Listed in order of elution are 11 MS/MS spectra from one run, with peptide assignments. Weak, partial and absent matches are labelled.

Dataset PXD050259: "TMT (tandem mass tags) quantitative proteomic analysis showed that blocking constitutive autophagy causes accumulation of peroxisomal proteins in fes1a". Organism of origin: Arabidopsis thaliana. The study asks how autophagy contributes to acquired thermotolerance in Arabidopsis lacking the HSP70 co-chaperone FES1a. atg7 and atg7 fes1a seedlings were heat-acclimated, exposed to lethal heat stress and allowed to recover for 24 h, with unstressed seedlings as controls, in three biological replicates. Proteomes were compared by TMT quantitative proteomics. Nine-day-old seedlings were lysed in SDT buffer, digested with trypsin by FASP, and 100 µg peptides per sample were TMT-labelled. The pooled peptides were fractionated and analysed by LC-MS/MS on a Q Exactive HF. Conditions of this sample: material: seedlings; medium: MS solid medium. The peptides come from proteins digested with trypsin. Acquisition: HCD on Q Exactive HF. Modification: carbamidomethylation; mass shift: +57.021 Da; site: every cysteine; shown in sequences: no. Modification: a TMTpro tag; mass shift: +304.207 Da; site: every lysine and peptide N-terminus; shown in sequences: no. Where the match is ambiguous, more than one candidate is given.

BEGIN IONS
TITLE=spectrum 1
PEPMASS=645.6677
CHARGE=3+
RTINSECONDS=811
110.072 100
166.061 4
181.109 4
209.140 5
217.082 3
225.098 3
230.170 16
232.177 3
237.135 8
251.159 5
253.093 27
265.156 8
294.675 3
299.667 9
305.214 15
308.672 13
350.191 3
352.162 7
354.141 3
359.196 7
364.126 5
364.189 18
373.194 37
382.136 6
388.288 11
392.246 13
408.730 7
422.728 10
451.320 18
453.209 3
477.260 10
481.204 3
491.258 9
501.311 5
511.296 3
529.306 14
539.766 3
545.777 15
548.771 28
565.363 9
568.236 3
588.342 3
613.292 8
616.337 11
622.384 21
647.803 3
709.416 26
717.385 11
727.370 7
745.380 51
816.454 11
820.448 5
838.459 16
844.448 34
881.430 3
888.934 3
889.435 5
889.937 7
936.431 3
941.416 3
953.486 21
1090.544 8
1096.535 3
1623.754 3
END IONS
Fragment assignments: 451.320 y1 | 565.363 y2 | 622.384 y3 | 709.416 y4 | 838.459 y5 | 953.486 y6 | 1090.544 y7 | 545.777 y7^2 | 392.246 b1 | 529.306 b2 | 265.156 b2^2 | 616.337 b3 | 308.672 b3^2 | 745.380 b4 | 373.194 b4^2 | 844.448 b5 | 422.728 b5^2 | 491.258 b6^2 | 1096.535 b7 | 548.771 b7^2 | 613.292 b8^2 | 820.448 y5-18 | 511.296 b2-18 | 299.667 b3-18^2 | 727.370 b4-18 | 364.189 b4-18^2 | 539.766 b7-18^2 | 647.803 b9-18^2 | 501.311 a2 | 588.342 a3 | 717.385 a4 | 816.454 a5 | 209.140 int. VH-28 | 217.082 int. SE | 225.098 int. HS | 237.135 int. VH | 253.093 int. HD | 352.162 int. VHD | 354.141 int. HSE | 364.126 int. HDE-18 | 382.136 int. HDE | 453.209 int. HSEV | 481.204 int. EVHD | 110.072 Imm-H | 305.214 cleaved tag
Plausible peptides:
* SHSEVHDESGNK via the M+1 peak | firm

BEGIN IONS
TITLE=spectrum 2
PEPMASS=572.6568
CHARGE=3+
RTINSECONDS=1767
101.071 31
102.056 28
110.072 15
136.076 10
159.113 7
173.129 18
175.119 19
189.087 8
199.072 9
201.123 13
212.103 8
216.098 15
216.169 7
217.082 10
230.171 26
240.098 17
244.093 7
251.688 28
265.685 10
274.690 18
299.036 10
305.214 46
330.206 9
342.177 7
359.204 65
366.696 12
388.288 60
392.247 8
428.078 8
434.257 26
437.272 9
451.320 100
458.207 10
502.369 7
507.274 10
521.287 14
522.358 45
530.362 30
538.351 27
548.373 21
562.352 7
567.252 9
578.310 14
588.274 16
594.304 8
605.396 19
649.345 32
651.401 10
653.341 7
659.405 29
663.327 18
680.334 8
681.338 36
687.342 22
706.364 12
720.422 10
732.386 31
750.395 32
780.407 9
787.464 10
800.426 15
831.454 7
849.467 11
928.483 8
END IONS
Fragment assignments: 451.320 y1 | 522.358 y2 | 651.401 y3 | 434.257 b1 | 521.287 b2 | 649.345 b3 | 750.395 b4 | 849.467 b5 | 732.386 b4-18 | 831.454 b5-18 | 101.071 Imm-Q | 102.056 Imm-E | 305.214 cleaved tag
Plausible peptides:
* ESQTVTNEAK via the M+1 peak | firm

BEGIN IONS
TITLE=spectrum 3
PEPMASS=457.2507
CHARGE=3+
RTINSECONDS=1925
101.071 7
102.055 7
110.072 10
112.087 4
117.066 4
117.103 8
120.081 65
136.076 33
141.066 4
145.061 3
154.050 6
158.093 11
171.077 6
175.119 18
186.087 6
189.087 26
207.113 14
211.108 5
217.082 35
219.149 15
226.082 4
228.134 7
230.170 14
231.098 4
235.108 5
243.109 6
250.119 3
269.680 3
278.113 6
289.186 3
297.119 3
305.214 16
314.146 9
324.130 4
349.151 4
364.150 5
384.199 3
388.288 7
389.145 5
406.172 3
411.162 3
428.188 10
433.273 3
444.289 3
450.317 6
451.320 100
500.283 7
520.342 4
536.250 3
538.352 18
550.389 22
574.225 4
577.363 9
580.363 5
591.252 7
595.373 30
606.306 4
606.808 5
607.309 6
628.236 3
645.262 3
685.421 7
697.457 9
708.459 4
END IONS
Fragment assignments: 175.119 y1 | 536.250 y4 | 158.093 y1-17 | 685.421 b3-18 | 102.055 Imm-E | 112.087 Imm-R-17 | 305.214 cleaved tag
Plausible peptides:
* RLEEMTER via the M+2 peak | speculative

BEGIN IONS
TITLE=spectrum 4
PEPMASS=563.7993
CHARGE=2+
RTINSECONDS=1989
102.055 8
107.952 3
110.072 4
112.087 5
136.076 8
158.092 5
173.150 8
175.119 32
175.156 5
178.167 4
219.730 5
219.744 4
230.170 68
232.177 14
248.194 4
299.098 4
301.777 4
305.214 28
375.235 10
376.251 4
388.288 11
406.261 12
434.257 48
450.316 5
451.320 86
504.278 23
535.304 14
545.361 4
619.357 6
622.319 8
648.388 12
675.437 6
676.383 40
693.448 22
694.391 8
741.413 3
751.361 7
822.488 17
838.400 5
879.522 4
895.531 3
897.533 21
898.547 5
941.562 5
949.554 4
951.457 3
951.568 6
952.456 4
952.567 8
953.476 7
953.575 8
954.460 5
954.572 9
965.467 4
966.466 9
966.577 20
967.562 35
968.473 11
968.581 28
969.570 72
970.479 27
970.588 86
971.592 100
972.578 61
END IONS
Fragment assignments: 175.119 y1 | 375.235 y3 | 504.278 y4 | 376.251 b1 | 622.319 b3 | 751.361 b4 | 838.400 b5 | 158.092 y1-17 | 102.055 Imm-E | 112.087 Imm-R-17 | 305.214 cleaved tag
Plausible peptides:
* AMDESIR via the M+1 peak | tentative

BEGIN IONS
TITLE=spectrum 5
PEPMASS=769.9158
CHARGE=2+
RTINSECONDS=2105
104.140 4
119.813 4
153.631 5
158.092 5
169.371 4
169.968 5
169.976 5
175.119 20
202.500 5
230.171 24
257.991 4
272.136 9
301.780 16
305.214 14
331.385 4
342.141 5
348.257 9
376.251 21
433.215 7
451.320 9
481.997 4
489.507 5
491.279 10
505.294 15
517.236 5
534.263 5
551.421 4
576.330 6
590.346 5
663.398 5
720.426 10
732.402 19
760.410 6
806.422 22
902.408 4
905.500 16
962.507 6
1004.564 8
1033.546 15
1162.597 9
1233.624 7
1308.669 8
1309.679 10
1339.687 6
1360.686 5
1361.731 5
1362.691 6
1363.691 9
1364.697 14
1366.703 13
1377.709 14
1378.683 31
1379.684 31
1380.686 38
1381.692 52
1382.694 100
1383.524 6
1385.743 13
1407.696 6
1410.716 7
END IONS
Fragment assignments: 175.119 y1 | 433.215 y4 | 534.263 y5 | 732.402 y7 | 376.251 b1 | 505.294 b2 | 576.330 b3 | 806.422 b5 | 905.500 b6 | 1004.564 b7 | 1363.691 b11 | 158.092 y1-17 | 272.136 y2-17 | 517.236 y5-17 | 348.257 a1 | 760.410 prec-18^2 | 305.214 cleaved tag | 1364.697 b11 isotope
Plausible peptides:
* AEATEVVTGSNR via the M+1 peak | firm

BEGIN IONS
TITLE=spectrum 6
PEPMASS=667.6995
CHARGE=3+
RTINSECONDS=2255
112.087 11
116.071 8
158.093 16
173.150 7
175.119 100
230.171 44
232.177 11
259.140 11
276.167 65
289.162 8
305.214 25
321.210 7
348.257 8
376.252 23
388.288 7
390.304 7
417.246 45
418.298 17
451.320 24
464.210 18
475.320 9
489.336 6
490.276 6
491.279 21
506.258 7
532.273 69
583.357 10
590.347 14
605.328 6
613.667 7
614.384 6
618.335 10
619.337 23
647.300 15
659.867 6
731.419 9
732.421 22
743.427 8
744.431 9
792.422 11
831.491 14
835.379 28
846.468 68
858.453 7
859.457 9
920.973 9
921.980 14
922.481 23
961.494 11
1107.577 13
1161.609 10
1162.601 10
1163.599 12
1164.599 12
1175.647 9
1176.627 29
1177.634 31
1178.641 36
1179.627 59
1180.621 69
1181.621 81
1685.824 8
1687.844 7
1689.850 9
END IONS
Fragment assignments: 175.119 y1 | 417.246 y3 | 532.273 y4 | 647.300 y5 | 835.379 y7 | 418.298 b1 | 489.336 b2 | 583.357 b5^2 | 792.422 b9^2 | 158.093 y1-17 | 390.304 a1 | 112.087 Imm-R-17 | 305.214 cleaved tag
Plausible peptides:
* IAKEDSTDDIER via the M+1 peak | firm

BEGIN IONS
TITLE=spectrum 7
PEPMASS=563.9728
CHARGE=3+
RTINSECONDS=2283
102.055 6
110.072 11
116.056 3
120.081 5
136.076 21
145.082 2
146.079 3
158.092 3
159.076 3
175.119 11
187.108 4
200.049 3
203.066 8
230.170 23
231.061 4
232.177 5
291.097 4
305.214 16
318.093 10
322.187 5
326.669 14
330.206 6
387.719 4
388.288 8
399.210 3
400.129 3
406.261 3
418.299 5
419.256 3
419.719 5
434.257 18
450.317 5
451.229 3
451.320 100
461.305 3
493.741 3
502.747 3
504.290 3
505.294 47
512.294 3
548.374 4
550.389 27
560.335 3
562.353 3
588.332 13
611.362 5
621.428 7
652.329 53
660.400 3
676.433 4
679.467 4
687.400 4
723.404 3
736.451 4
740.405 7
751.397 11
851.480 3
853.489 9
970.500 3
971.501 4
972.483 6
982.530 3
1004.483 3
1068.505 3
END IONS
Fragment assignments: 451.320 y1 | 550.389 y2 | 621.428 y3 | 736.451 y4 | 851.480 y5 | 434.257 b1 | 505.294 b2 | 652.329 b3 | 751.397 b4 | 588.332 b3-64 | 687.400 b4-64 | 1004.483 b7-64 | 406.261 a1 | 723.404 a4 | 187.108 int. VS | 203.066 int. SD | 231.061 int. DD | 318.093 int. SDD | 102.055 Imm-E | 305.214 cleaved tag
Plausible peptides:
* EAM[+15.9949]VSDDAVK via the M+1 peak | firm

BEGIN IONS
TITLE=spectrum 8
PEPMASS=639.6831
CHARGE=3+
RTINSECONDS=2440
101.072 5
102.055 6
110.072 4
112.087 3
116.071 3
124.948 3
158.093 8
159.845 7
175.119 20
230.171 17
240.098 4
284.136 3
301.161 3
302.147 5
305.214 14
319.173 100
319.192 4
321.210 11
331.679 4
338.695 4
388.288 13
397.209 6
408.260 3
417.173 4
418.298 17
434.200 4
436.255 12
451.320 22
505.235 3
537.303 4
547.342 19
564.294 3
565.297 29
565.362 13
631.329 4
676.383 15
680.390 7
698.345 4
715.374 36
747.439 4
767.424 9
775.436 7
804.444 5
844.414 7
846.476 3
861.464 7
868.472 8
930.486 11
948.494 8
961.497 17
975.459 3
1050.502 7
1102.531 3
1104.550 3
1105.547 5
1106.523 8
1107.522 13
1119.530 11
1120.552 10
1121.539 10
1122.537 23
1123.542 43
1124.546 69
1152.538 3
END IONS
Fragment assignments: 451.320 y1 | 565.362 y2 | 680.390 y3 | 767.424 y4 | 868.472 y5 | 418.298 b1 | 547.342 b2 | 676.383 b3 | 804.444 b4 | 861.464 b5 | 948.494 b6 | 930.486 b6-18 | 101.072 Imm-Q | 102.055 Imm-E | 305.214 cleaved tag
Plausible peptides:
* LEEQGSVTSDNK via the M+2 peak | firm

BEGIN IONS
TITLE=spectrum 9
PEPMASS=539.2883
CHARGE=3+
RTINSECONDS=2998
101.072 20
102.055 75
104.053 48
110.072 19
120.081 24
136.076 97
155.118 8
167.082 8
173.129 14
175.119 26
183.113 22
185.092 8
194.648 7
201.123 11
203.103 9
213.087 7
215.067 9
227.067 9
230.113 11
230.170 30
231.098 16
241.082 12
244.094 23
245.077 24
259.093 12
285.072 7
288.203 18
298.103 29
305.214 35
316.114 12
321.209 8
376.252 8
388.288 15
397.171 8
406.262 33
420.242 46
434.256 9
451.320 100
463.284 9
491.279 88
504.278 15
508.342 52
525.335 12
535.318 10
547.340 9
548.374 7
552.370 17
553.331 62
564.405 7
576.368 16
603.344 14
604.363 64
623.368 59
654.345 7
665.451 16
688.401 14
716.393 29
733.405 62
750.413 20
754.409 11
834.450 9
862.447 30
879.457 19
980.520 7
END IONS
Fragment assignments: 451.320 y1 | 508.342 y2 | 623.368 y3 | 754.409 y4 | 420.242 b1 | 491.279 b2 | 604.363 b3 | 733.405 b4 | 862.447 b5 | 463.284 a2 | 576.368 a3 | 834.450 a5 | 102.055 Imm-E | 104.053 Imm-M | 305.214 cleaved tag
Plausible peptides:
* DAIEEMN[+0.9840]GK | good

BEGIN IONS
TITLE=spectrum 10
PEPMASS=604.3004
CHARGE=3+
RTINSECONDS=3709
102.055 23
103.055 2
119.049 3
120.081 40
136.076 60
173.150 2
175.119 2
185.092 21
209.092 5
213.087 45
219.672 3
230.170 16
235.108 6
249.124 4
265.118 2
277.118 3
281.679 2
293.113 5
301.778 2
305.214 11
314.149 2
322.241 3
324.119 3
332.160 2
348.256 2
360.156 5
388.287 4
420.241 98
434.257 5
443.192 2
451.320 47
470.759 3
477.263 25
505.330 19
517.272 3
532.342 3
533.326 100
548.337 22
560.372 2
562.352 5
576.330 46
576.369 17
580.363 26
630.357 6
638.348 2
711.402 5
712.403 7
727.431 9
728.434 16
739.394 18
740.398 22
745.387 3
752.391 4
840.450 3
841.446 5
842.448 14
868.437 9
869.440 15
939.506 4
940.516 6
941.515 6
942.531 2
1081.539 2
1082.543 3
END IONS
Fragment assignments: 175.119 y1 | 517.272 y5 | 630.357 y6 | 745.387 y7 | 434.257 b1 | 638.348 b3 | 752.391 b4 | 102.055 Imm-E | 120.081 Imm-F | 305.214 cleaved tag
Plausible peptides:
* EFGNESPDLGLGDR via the M+1 peak | fair

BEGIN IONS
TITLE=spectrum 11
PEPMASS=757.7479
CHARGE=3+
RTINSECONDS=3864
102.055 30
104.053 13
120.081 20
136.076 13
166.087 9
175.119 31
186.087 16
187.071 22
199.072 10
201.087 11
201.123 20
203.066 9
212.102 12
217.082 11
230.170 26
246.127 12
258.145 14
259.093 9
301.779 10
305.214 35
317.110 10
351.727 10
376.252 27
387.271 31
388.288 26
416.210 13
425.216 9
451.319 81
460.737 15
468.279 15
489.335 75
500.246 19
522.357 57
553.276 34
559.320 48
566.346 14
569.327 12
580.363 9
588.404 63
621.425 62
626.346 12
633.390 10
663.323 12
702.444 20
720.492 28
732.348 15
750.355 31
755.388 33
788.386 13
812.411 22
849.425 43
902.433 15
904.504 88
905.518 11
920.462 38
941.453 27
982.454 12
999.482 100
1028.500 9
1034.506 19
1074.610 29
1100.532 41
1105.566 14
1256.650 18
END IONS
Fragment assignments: 451.319 y1 | 522.357 y2 | 621.425 y3 | 720.492 y4 | 663.323 b3 | 750.355 b4 | 849.425 b5 | 920.462 b6 | 1034.506 b7 | 732.348 b4-18 | 258.145 int. SVA | 102.055 Imm-E | 305.214 cleaved tag
Plausible peptides:
* QDDSVANAEDSLVVAK via the M+2 peak | firm